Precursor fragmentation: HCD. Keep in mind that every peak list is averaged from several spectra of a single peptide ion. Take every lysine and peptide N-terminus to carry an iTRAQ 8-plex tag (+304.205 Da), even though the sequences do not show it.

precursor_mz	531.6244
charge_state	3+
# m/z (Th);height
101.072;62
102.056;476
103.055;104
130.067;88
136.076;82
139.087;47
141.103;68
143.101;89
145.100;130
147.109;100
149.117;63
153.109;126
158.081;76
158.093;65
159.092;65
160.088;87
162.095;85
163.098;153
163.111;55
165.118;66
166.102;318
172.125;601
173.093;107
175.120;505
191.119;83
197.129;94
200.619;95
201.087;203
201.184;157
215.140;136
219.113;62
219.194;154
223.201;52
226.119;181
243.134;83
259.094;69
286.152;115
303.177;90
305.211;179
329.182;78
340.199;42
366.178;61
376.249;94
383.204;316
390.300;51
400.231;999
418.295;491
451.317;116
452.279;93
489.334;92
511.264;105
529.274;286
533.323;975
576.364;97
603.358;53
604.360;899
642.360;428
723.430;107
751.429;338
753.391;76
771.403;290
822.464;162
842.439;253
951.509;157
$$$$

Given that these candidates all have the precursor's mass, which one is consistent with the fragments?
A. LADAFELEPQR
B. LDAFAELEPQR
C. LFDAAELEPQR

Answer B: LDAFAELEPQR.

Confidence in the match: 99%
Peak labels: 175.120 [y1], 303.177 [y2], 400.231 [y3], 200.619 [y3++], 529.274 [y4], 642.360 [y5], 771.403 [y6], 842.439 [y7], 418.295 [b1], 533.323 [b2], 604.360 [b3], 751.429 [b4], 822.464 [b5], 951.509 [b6], 158.093 [y1-NH3], 286.152 [y2-NH3], 383.204 [y3-NH3], 511.264 [y4-H2O], 753.391 [y6-H2O], 390.300 [a1], 576.364 [a3], 723.430 [a4], 173.093 [internal AE-CO], 191.119 [internal AF-CO], 201.087 [internal AE], 215.140 [internal EL-CO], 219.113 [internal AF], 226.119 [internal PQ], 243.134 [internal EL], 101.072 [imm. Q], 102.056 [imm. E], 305.211 [intact tag]